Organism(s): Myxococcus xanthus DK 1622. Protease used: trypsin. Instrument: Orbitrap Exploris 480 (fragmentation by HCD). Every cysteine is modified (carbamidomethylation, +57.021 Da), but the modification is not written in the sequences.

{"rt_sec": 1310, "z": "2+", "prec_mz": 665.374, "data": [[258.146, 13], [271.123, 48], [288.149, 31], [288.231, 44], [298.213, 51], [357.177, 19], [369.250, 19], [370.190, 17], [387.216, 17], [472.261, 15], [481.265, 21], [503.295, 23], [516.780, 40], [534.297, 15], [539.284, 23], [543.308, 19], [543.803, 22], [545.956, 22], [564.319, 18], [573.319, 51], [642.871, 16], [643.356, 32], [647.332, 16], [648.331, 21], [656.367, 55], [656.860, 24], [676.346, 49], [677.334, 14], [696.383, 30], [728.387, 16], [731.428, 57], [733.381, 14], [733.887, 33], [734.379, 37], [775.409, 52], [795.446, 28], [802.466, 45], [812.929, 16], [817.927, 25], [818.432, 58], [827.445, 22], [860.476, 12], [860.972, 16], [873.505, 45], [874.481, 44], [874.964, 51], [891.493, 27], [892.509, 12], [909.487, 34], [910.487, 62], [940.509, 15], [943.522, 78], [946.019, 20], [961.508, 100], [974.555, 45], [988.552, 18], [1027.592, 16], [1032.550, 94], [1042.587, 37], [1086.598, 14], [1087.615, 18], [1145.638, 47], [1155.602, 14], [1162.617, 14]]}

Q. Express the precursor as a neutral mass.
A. Multiplying (m/z − 1.00728) by 2 gives a neutral mass of 1328.733 Da.

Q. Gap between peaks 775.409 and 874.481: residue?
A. Taking the difference yields 99.072, in agreement with valine (V), residue mass 99.068.

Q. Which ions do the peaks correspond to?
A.
ion	m/z
y8+	961.51
y9+	1032.55
precursor-H2O++	656.37
y6+	775.41
b3+	298.21
y10++	573.32
y5+	676.35
y10+	1145.64
y7+	874.48
y9++	516.78
precursor-NH3++	656.86
y4+	539.28
y8++	481.27
b4+	369.25
y10-H2O++	564.32
y8-H2O++	472.26
y2-NH3+	258.15

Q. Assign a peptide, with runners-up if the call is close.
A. {"ALLASVVHTYQK": 0.90}

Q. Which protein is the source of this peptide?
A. Propionyl-CoA carboxylase, alpha subunit (pccA, Q1DDA2), residues 461 to 472.

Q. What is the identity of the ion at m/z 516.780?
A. The signal at m/z 516.780 is annotated y9++: the last 9 residues (ASVVHTYQK), charge 2+.

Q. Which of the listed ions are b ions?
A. b3 and b4.

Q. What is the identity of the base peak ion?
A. At m/z 961.508 the ion is y8+, which denotes the last 8 residues (SVVHTYQK), charge 1+.